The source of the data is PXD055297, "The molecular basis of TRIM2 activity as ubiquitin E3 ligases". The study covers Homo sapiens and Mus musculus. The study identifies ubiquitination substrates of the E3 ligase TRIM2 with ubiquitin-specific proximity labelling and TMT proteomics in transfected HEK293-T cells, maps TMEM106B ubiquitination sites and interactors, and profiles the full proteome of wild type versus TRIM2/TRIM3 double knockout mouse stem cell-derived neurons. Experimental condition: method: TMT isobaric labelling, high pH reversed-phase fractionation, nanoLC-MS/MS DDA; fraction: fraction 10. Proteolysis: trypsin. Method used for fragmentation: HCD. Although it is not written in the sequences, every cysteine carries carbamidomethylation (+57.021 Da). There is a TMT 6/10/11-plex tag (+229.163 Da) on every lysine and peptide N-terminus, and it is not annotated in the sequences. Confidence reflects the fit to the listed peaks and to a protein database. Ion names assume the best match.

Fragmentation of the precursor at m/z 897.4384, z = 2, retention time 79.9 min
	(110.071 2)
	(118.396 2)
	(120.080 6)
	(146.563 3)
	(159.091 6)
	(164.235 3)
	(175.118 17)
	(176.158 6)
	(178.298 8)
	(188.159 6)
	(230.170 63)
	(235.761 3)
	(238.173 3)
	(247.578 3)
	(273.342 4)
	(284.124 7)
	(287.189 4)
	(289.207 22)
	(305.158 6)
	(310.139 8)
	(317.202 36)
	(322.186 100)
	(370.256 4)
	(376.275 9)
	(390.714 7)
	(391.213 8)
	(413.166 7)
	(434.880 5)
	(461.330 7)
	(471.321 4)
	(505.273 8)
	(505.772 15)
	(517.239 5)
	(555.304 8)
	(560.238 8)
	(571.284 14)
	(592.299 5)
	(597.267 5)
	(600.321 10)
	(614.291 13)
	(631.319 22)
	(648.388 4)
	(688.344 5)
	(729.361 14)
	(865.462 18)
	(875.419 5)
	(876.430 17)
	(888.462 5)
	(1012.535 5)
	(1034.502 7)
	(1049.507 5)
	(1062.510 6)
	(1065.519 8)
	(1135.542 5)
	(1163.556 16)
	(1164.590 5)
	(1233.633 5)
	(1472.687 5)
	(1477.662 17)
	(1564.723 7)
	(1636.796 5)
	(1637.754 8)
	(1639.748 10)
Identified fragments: 175.118 y1, 322.186 y2, 631.319 y5, 1065.519 y8, 1477.662 y12, 317.202 b1, 600.321 b4, 729.361 b5, 876.430 b6, 1062.510 b7, 1163.556 b8, 1472.687 b11, 305.158 y2-NH3, 517.239 y4-NH3, 614.291 y5-NH3, 289.207 a1, 284.124 int(PGE), 310.139 int(PPD), 413.166 int(PGEE), 560.238 int(PGEEF), 120.080 imm(F), 159.091 imm(W), 230.170 cleaved tag
Leading candidate: SPGEEFWTPPDFR
Confidence: 99%
Also possible: none in contention
Formula: C81[13C]4H117N18[15N]O24 | Calculated mass: 1792.8623 Da | Precursor error: -0.1 ppm | Intensity explained: 63% | Bonds covered: 8 of 12 | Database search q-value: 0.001 | Source protein: RNA-binding protein 12B-A (Rbm12b1, Q80YR9) | Residues the ladder does not order: P2-E4, P9-D11